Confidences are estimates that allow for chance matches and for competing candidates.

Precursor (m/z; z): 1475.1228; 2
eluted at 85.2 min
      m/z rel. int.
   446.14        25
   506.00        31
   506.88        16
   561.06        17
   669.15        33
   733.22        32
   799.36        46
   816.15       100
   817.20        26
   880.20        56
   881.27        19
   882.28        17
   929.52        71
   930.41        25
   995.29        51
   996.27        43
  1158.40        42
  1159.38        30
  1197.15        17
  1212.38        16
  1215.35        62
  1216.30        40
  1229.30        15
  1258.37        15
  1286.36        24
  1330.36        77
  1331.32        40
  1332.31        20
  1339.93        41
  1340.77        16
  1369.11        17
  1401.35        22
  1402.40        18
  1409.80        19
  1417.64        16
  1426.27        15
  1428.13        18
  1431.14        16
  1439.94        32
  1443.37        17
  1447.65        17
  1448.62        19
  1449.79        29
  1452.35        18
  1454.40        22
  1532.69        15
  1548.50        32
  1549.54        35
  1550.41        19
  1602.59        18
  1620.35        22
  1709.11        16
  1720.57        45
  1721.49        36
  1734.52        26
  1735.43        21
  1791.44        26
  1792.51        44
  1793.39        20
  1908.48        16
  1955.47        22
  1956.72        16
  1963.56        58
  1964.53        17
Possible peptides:
- [Carbamidomethyl]-LTYAYFIGGDAGDAFDGYDFGDDPSDK - tentative, 60%
- none of these - tentative, 40%
Precursor neutral mass: 2948.231 Da
Fragment annotation: 816.15 [b6], 1330.36 [y12], 929.52 [b7], 1215.35 [y11], 1963.56 [y19], 880.20 [y8], 995.29 [y9], 1720.57 [y16], 1158.40 [b10 or y10], 1339.93 [y25^2+], 1331.32 [y12 M+1], 1216.30 [y11 M+1], 1721.49 [y16 M+1], 1549.54 [y14 M+1], 669.15 [b5], 733.22 [y7], 1548.50 [y14], 506.00 [b4], 817.20 [b6 M+1], 1734.52 [b16], 1791.44 [y17], 930.41 [b7 M+1], 446.14 [y4], 1286.36 [b12], 1401.35 [b13], 1735.43 [b16 M+1], 881.27 [y8 M+1], 1402.40 [b13 M+1], 561.06 [y5], 1964.53 [y19 M+1], 1212.38 [b11-NH3], 1258.37 [y24^2+ or a12]

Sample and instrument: enzyme=trypsin. Fragmentation was carried out by CID. Fragment masses are of low resolution, good to about 0.5 m/z.